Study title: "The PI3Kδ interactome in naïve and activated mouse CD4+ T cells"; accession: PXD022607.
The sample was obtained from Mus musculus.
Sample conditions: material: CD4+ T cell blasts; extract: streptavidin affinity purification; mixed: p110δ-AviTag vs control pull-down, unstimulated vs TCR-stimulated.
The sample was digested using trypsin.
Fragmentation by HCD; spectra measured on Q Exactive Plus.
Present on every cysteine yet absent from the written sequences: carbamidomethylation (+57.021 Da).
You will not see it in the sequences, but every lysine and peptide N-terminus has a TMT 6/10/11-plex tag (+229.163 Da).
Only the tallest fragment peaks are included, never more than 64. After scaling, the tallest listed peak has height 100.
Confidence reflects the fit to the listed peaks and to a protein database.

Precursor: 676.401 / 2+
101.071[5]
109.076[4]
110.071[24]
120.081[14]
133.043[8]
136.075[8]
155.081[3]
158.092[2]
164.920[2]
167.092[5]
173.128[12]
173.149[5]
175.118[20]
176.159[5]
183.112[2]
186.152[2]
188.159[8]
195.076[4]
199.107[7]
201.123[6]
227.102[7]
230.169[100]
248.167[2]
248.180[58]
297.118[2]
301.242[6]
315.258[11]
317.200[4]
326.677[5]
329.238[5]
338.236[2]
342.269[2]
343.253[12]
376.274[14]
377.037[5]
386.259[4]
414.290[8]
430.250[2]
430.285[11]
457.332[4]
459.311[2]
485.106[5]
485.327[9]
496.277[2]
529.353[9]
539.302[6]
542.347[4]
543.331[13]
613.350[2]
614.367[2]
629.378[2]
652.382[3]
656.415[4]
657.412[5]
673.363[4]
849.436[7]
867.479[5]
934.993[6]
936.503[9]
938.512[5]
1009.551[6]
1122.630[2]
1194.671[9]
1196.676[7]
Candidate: LAAGSAIM(+31.99)K (prob. 0.90)
Calculated monoisotopic mass: 1350.7947 Da; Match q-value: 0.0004; From protein: Sister chromatid cohesion protein PDS5 homolog A (Pds5a, Q6A026); Observed mass: 1350.787 Da
Fragment matches:
| m/z | ion |
|---|---|
| 376.274 | y1 |
| 539.302 | y2 |
| 652.382 | y3 |
| 867.479 | y6 |
| 938.512 | y7 |
| 1009.551 | y8 |
| 343.253 | b1 |
| 414.290 | b2 |
| 485.327 | b3 |
| 542.347 | b4 |
| 629.378 | b5 |
| 496.277 | y8-H2O 2+ |
| 315.258 | a1 |
| 457.332 | a3 |
| 230.169 | intact tag |